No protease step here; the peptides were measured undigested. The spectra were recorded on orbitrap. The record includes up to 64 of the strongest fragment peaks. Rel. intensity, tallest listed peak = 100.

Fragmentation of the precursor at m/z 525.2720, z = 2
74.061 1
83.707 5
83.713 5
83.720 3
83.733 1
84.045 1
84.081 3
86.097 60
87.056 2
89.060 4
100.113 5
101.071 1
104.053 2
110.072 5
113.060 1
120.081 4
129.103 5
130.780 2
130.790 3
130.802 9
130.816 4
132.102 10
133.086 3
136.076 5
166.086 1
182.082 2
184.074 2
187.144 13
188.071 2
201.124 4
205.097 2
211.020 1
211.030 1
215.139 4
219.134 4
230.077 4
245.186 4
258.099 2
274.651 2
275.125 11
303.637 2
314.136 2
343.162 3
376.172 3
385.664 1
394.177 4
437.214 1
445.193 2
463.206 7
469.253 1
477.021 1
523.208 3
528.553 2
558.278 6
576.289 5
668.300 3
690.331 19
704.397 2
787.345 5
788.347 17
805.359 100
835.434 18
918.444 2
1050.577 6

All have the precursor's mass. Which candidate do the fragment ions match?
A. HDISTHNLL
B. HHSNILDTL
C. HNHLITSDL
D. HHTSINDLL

D fits best. Per candidate, the matched b and y ions number 4 for A, 3 for B, 2 for C and 9 for D.

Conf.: 99%
Peaks accounted for:
  132.102 y1
  245.186 y2
  275.125 b2
  376.172 b3
  463.206 b4
  576.289 b5
  690.331 b6
  805.359 b7
  918.444 b8
  445.193 b4-H2O
  558.278 b5-H2O
  787.345 b7-H2O
  394.177 b7-H2O++
  201.124 internal SI
  230.077 internal ND
  343.162 internal IND
  74.061 immonium T
  86.097 immonium L/I
  87.056 immonium N
  110.072 immonium H